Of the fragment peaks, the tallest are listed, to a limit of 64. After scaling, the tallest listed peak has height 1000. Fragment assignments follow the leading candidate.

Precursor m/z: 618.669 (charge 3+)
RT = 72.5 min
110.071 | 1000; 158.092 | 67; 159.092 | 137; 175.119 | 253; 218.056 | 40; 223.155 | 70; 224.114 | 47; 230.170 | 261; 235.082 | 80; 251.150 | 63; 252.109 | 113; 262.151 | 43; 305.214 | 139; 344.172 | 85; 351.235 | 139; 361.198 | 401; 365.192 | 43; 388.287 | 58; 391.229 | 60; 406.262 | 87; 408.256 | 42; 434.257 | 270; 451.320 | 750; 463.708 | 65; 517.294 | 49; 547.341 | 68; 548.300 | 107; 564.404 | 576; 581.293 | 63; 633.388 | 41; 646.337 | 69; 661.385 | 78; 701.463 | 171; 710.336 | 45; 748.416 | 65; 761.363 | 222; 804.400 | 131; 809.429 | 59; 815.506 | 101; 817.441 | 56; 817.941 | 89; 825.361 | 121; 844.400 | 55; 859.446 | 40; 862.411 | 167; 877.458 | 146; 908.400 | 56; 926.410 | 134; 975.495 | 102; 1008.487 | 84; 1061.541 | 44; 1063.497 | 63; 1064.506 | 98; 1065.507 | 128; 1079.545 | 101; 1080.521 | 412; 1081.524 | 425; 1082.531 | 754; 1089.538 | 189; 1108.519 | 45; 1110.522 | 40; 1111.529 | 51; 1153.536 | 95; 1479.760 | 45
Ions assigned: 451.320 -> y1+ +K[+304.2071], 564.404 -> y2+ +L, 701.463 -> y3+ +H, 351.235 -> y3++, 815.506 -> y4+ +N, 408.256 -> y4++, 434.257 -> b1+ +[+304.2071]-E, 581.293 -> b2+ +M[+15.9949], 710.336 -> b3+ +E, 825.361 -> b4+ +D, 926.410 -> b5+ +T, 1153.536 -> b7+ +LN, 517.294 -> b2-CH4SO+, 646.337 -> b3-CH4SO+, 761.363 -> b4-CH4SO+, 862.411 -> b5-CH4SO+, 908.400 -> b5-H2O+, 975.495 -> b6-CH4SO+, 1089.538 -> b7-CH4SO+, 406.262 -> a1+, 365.192 -> LNH internal, 110.071 -> imm(H), 305.214 -> whole tag
Rank 1: [+304.2071]-EM[+15.9949]EDTLNHLK[+304.2071] (confidence 0.99)
Mods: a TMTpro tag on the N-terminus, oxidation on M2 and a TMTpro tag on K10; Calculated mass: 1852.9850 Da; Matched intensity: 48%; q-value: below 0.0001; Neutral mass: 1852.985 Da

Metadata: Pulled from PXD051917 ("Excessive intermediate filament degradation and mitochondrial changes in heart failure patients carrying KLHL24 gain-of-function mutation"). The sample was taken from Homo sapiens. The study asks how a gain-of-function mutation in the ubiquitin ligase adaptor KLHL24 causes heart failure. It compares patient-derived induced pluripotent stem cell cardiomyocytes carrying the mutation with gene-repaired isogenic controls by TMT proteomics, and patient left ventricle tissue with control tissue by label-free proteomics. The proteins were cleaved with trypsin. Recorded with HCD fragmentation (instrument: Orbitrap Exploris 480).